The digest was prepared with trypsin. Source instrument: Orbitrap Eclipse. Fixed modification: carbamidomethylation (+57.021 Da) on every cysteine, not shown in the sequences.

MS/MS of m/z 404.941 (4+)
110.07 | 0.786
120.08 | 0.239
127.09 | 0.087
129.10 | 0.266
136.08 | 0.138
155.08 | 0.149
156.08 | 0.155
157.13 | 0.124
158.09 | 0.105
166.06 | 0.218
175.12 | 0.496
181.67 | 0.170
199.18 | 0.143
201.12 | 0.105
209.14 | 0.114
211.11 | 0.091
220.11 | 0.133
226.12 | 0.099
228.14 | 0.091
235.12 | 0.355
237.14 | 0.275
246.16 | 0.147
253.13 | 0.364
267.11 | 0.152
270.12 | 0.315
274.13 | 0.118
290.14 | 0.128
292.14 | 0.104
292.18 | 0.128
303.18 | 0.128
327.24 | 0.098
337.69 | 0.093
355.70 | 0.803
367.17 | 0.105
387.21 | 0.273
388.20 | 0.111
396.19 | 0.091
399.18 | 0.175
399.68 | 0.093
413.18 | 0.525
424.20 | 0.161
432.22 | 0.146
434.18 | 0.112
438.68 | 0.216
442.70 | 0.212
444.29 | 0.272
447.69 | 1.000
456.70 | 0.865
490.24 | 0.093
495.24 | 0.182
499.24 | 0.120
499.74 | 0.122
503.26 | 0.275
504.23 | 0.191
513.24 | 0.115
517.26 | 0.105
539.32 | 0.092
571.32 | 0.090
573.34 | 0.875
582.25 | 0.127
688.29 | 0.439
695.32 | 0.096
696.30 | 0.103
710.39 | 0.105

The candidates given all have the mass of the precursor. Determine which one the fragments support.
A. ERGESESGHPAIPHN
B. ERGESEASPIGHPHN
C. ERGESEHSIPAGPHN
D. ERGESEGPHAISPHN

Answer: C, ERGESEHSIPAGPHN. In terms of matched b and y ions, the counts are 3 for A, 4 for B, 8 for C and 3 for D.

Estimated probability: 99%
Peak annotations: 447.69 (b8-H2O^2+); 456.70 (b8^2+); 110.07 (H immonium); 413.18 (b7^2+); 688.29 (b6); 270.12 (y2); 504.23 (b9-H2O^2+); 495.24 (y5); 424.20 (y4); 513.24 (b9^2+); 367.17 (y3); 292.14 (int. GPH); 226.12 (int. PAG)
Probably co-isolated: KVVPDTAAEQR [z=3] - 175.12 (y1); 303.18 (y2); 327.24 (b3); 432.22 (y3); 503.26 (y4); 539.32 (b5)